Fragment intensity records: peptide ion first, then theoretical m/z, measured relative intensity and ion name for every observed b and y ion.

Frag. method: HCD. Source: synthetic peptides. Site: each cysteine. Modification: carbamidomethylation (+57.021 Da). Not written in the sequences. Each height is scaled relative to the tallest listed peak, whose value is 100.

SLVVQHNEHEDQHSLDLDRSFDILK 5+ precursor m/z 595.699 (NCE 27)
* {147.113, 26%} <y1>
* {201.123, 100%} <b2>
* {260.197, 8%} <y2>
* {300.192, 25%} <b3>
* {373.281, 18%} <y3>
* {399.260, 2%} <b4>
* {439.758, 7%} <y7++>
* {518.575, 3%} <b13+++>
* {520.279, 5%} <y13+++>
* {522.765, 2%} <b9++>
* {547.585, 4%} <b14+++>
* {553.814, 27%} <y9++>
* {562.965, 14%} <y14+++>
* {585.280, 2%} <b15+++>
* {587.286, 6%} <b10++>
* {601.307, 6%} <y15+++>
* {611.327, 9%} <y10++>
* {644.322, 6%} <y16+++>
* {644.799, 45%} <b11++>
* {661.317, 7%} <b17+++>
* {667.869, 8%} <y11++>
* {708.829, 4%} <b12++>
* {711.385, 24%} <y12++>
* {733.022, 2%} <y18+++>
* {771.036, 21%} <y19+++>
* {779.915, 10%} <y13++>
* {816.723, 34%} <y20+++>
* {843.944, 4%} <y14++>
* {859.409, 13%} <y21+++>
* {868.069, 11%} <b22+++>
* {877.416, 4%} <b15++>
* {892.432, 5%} <y22+++>
* {901.458, 5%} <y15++>
* {905.763, 4%} <b23+++>
* {907.463, 2%} <b8>
* {965.979, 2%} <y16++>
* {1034.508, 1%} <y17++>

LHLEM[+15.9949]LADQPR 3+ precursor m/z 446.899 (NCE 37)
* {136.589, 1%} <y2++>
* {175.119, 34%} <y1>
* {247.142, 4%} <b4++>
* {251.150, 83%} <b2>
* {272.172, 44%} <y2>
* {320.660, 15%} <b5++>
* {364.234, 41%} <b3>
* {400.230, 92%} <y3>
* {493.277, 65%} <b4>
* {515.257, 100%} <y4>
* {586.294, 60%} <y5>
* {640.312, 46%} <b5>
* {699.378, 14%} <y6>
* {753.396, 7%} <b6>
* {824.433, 1%} <b7>

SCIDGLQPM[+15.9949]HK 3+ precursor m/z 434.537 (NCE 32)
* {147.113, 13%} <y1>
* {248.070, 43%} <b2>
* {264.634, 5%} <y4++>
* {284.172, 36%} <y2>
* {361.154, 4%} <b3>
* {413.716, 5%} <y7++>
* {431.207, 9%} <y3>
* {471.229, 8%} <y8++>
* {476.181, 3%} <b4>
* {527.771, 3%} <y9++>
* {528.260, 100%} <y4>
* {533.202, 15%} <b5>
* {646.286, 3%} <b6>
* {656.318, 4%} <y5>
* {769.403, 2%} <y6>
* {826.424, 10%} <y7>
* {941.451, 13%} <y8>

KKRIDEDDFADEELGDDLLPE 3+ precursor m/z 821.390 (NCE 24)
* {129.102, 3%} <b2++>
* {148.060, 2%} <y1>
* {245.113, 100%} <y2>
* {358.197, 2%} <y3>
* {641.409, 1%} <b5>
* {667.323, 1%} <b11++>
* {731.844, 1%} <b12++>
* {796.365, 1%} <b13++>
* {852.907, 2%} <b14++>
* {885.479, 1%} <b7>
* {938.932, 1%} <b16++>
* {996.445, 4%} <b17++>
* {1000.483, 1%} <y9>
* {1000.506, 1%} <b8>
* {1052.987, 10%} <b18++>
* {1109.529, 36%} <b19++>